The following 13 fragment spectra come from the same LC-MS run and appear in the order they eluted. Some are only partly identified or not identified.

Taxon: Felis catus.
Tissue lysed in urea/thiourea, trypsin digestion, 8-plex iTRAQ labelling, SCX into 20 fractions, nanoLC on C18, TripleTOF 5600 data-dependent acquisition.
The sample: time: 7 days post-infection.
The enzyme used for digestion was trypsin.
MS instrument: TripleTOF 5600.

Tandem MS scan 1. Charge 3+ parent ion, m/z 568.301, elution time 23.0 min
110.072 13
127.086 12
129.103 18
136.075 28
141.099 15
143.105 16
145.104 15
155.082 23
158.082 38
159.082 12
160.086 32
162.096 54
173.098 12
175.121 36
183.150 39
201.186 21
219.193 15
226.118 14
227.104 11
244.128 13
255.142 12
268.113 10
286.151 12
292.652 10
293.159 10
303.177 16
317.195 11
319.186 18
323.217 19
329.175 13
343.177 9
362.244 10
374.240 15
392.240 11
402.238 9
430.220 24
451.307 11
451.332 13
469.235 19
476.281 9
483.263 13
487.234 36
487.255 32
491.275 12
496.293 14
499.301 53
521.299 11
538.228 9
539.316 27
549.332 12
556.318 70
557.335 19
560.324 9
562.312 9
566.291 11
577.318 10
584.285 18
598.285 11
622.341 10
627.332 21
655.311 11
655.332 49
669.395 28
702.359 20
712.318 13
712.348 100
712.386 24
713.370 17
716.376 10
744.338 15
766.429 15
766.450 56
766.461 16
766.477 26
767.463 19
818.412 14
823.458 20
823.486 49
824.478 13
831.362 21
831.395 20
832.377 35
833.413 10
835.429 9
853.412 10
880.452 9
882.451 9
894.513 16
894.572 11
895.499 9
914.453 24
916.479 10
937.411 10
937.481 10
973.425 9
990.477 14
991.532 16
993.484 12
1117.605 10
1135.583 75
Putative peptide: none found

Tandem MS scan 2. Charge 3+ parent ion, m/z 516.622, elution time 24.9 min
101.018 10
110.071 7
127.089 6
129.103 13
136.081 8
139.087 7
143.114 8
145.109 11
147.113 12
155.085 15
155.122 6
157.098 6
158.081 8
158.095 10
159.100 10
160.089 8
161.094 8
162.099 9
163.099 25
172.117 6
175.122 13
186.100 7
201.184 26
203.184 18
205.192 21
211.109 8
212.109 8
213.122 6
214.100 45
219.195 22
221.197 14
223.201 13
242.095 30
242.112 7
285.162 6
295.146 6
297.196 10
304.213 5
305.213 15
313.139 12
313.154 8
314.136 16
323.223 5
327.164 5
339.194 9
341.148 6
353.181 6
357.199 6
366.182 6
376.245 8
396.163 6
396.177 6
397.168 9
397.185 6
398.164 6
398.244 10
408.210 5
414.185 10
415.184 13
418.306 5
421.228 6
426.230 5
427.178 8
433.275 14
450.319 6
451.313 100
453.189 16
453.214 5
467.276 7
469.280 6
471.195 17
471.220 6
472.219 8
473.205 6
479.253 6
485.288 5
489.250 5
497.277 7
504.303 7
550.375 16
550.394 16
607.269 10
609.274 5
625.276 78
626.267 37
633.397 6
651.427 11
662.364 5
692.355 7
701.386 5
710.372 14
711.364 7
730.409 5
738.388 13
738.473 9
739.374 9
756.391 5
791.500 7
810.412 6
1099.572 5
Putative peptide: unknown

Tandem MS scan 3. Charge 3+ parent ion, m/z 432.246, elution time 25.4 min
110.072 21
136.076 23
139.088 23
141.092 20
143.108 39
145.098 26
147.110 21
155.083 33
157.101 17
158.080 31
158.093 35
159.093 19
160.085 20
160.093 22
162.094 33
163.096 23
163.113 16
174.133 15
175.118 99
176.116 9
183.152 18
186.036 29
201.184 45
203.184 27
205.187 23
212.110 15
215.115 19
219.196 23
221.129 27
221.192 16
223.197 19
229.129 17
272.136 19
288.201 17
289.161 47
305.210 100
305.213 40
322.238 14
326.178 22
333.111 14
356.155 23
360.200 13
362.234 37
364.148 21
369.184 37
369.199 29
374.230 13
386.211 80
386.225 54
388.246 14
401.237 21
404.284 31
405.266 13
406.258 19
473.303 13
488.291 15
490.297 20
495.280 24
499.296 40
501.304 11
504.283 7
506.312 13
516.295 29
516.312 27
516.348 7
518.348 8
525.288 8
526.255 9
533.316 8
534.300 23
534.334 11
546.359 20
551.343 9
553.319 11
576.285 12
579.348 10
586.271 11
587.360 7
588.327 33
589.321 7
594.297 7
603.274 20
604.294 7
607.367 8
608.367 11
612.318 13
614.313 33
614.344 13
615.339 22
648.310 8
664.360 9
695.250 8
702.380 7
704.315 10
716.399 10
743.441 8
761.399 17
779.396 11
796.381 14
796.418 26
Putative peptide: no reliable match

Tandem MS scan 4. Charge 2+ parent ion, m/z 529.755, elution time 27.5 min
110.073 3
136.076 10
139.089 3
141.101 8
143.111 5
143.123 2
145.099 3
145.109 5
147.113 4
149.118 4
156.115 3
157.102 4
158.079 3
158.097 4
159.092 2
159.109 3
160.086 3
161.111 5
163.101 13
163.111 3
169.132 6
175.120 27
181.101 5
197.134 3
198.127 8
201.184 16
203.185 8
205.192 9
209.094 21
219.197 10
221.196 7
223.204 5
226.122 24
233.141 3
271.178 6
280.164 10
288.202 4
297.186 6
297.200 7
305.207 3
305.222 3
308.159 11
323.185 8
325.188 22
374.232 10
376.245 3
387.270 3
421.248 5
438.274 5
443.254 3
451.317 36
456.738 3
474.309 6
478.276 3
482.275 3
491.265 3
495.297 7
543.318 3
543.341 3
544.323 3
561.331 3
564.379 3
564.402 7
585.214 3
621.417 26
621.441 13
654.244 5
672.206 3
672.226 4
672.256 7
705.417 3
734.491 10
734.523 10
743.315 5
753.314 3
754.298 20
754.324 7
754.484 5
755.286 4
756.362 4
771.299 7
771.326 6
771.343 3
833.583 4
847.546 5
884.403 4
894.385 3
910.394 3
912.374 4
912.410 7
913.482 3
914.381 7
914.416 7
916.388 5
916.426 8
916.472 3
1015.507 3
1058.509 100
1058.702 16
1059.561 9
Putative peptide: none found

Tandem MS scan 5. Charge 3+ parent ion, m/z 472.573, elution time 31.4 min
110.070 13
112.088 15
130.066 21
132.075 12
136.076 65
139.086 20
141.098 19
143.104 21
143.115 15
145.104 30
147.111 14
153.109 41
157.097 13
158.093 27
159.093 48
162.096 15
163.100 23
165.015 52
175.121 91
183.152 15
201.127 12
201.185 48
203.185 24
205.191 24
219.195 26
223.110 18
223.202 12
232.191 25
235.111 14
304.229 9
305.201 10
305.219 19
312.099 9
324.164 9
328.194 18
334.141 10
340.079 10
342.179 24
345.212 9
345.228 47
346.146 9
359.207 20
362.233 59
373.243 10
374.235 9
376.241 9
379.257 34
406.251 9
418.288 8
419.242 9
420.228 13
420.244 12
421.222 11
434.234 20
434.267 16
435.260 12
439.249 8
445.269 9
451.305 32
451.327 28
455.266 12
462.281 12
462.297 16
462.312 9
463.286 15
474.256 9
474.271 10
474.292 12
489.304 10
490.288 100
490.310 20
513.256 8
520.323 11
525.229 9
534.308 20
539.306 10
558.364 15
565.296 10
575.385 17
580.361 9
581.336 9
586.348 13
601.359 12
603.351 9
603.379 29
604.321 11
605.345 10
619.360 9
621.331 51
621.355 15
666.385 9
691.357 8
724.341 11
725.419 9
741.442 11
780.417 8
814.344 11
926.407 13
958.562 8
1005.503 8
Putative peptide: no reliable match

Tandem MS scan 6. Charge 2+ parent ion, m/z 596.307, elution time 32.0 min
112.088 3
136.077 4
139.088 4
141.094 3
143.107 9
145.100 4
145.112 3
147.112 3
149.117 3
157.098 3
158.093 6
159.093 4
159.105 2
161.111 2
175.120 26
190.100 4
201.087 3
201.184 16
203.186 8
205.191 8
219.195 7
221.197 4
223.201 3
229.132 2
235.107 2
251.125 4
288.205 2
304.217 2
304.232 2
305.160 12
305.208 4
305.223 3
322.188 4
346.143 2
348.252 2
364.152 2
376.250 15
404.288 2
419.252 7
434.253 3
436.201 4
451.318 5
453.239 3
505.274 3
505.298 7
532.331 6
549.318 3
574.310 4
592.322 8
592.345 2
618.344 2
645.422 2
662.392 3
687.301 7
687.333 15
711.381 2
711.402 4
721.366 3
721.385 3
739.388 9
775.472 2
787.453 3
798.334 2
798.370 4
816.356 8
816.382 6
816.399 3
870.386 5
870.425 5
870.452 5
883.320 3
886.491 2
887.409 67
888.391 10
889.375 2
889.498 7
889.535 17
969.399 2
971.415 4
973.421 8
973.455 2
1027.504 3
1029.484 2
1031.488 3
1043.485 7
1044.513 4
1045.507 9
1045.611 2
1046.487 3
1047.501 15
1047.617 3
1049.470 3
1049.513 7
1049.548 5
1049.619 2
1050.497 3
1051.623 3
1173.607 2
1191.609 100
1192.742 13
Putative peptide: (+304.21)-AESFMFR
Certainty: 0.99
Other contenders: none
Modifications: an iTRAQ 8-plex tag on the N-terminus
Theoretical neutral mass: 1190.6061 Da
Intensity explained: 36%
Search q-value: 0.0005
Peak identities: 112.088 immonium R-NH3 | 158.093 y1-NH3 | 175.120 y1 | 305.160 y2-NH3 | 322.188 y2 | 348.252 a1 | 376.250 b1 | 436.201 y3-NH3 | 505.298 b2 | 574.310 b3-H2O | 592.322 b3 | 687.333 y5 | 711.402 a4 | 721.385 b4-H2O | 739.388 b4 | 798.370 y6-H2O | 816.382 y6 | 870.425 b5 | 1191.609 precursor

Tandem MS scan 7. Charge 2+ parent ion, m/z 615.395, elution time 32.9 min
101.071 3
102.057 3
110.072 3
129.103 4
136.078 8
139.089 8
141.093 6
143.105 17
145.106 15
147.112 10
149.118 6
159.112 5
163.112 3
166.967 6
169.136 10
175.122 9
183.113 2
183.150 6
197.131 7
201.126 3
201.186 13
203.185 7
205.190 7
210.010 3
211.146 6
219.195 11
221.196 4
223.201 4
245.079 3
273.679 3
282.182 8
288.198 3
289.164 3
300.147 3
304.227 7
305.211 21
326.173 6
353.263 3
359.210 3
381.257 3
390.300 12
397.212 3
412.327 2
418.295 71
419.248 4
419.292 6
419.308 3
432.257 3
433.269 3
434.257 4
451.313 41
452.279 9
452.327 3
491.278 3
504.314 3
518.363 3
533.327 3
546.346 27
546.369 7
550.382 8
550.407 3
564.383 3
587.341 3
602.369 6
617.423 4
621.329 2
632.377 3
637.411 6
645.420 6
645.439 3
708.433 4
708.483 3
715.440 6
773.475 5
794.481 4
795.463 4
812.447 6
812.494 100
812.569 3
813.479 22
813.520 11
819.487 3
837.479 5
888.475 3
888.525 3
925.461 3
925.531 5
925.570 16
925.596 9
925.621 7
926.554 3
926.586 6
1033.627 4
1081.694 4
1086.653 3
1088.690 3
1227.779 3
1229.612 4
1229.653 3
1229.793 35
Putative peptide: (+304.21)-IPIAVSGIR
Certainty: 0.70
Other contenders: none
Peak identities: 175.122 y1 | 282.182 int PIA | 288.198 y2 | 305.211 cleaved tag | 390.300 a1 | 418.295 b1 | 432.257 y4 | 602.369 y6 | 715.440 y7 | 794.481 y8-H2O | 795.463 y8-NH3 | 812.494 y8

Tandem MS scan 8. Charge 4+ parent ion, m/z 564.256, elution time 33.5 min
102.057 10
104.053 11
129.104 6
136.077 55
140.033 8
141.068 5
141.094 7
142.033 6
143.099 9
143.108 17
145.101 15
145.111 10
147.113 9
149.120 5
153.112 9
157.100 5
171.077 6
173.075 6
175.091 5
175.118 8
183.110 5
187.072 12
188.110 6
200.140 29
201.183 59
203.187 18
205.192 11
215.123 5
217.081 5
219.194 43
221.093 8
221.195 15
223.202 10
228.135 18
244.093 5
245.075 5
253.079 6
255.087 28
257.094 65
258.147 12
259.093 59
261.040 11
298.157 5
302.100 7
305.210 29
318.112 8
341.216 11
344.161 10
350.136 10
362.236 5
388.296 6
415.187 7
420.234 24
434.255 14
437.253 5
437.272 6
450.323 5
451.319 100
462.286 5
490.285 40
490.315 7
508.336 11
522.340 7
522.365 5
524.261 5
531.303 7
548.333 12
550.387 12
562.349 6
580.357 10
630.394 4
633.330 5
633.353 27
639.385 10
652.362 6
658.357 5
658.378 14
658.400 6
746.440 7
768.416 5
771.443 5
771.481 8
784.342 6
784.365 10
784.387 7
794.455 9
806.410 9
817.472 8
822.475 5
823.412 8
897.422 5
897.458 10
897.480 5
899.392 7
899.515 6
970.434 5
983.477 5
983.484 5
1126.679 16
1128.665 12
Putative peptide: not identified

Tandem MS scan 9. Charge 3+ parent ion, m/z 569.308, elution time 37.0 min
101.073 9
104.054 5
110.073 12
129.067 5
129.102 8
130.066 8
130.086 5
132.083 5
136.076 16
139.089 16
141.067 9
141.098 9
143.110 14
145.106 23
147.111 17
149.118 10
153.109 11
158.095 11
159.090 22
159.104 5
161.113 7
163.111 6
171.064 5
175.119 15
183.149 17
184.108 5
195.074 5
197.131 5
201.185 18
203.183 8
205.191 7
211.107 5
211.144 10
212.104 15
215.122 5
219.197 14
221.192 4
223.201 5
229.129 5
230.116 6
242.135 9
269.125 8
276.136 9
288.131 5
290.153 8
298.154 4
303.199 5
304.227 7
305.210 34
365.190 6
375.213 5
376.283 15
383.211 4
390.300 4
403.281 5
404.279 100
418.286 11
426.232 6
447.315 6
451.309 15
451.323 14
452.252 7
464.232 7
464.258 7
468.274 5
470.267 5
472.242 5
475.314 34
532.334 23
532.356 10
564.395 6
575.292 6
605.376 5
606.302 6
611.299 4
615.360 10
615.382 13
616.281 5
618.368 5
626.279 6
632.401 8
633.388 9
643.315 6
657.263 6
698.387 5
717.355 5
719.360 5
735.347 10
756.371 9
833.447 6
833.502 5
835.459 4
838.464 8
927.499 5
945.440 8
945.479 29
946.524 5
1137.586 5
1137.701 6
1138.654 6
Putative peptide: no peptide assigned

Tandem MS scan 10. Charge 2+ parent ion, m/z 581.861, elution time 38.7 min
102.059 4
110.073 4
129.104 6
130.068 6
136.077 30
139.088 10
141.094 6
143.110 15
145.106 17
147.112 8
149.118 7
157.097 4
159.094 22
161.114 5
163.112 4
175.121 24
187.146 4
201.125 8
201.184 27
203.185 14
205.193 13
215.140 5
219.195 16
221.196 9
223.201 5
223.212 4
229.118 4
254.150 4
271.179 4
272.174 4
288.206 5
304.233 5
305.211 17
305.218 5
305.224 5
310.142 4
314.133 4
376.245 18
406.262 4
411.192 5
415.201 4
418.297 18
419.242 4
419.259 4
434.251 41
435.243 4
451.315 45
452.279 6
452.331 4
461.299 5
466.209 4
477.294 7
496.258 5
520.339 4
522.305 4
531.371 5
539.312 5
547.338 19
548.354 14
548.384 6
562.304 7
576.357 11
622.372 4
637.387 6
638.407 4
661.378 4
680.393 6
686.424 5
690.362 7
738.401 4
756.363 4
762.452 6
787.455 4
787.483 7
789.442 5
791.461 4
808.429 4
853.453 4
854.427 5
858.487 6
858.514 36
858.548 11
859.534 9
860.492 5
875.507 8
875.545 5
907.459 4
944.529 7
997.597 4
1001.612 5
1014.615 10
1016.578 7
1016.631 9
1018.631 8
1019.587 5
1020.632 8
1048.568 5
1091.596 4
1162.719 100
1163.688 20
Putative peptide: (+304.21)-ATVWLLR
Certainty: 0.70
Other contenders: none
Peak identities: 159.094 immonium W | 175.121 y1 | 271.179 y2-NH3 | 288.206 y2 | 305.211 cleaved tag | 376.245 b1 | 477.294 b2 | 576.357 b3 | 686.424 y5 | 762.452 b4 | 787.483 y6 | 875.545 b5 | 1162.719 precursor

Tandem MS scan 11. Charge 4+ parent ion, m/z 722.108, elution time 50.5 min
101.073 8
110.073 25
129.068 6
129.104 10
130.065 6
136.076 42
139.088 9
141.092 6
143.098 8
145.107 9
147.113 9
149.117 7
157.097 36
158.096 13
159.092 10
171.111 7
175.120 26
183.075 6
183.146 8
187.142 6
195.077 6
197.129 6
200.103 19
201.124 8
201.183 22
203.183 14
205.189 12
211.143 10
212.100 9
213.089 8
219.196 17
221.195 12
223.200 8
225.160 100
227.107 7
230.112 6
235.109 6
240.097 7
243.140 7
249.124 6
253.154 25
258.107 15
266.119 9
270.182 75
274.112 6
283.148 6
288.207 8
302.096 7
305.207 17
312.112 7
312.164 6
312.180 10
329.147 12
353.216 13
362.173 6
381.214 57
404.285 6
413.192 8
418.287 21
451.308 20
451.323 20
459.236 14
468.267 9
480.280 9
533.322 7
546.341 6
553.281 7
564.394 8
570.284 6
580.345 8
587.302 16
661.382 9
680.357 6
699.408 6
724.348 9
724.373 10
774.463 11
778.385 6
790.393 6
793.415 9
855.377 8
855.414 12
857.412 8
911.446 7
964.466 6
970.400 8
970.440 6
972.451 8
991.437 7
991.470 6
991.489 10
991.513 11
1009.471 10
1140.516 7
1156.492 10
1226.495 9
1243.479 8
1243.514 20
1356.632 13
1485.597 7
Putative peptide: unidentified

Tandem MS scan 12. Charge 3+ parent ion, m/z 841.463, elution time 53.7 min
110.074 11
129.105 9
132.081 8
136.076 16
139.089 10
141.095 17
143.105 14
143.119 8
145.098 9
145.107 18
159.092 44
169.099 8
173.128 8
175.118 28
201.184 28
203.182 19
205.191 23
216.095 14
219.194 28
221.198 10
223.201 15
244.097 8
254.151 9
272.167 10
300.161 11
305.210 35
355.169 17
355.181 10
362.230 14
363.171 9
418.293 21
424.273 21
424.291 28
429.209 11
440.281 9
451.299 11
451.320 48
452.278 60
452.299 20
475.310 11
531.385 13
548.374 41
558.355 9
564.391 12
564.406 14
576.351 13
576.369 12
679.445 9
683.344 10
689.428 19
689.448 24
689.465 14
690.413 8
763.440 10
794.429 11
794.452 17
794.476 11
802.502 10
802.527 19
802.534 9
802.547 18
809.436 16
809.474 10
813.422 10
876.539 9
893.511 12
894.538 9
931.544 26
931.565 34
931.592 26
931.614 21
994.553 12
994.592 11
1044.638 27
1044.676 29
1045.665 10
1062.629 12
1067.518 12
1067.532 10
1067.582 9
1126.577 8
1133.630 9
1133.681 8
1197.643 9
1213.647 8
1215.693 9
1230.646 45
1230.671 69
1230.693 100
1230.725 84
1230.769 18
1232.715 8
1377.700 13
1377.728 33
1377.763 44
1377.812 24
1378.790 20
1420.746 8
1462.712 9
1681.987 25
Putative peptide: (+304.21)-LLASLEWLM(+15.99)PNRFSQLQR
Certainty: 0.50
Other contenders: none
Peak identities: 159.092 immonium W | 175.118 y1 | 305.210 cleaved tag | 418.293 b1 | 531.385 b2 | 689.448 b4 | 802.534 b5 | 931.565 b6 | 1230.725 b8 | 1377.763 b9

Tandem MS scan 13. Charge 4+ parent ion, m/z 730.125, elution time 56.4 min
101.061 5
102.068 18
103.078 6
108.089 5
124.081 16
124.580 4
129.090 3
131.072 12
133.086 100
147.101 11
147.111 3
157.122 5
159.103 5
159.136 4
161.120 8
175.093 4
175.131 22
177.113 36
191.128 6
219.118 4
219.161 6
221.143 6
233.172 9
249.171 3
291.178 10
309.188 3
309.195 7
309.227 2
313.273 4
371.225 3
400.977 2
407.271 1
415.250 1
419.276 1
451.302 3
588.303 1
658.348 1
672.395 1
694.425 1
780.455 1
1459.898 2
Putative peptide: none found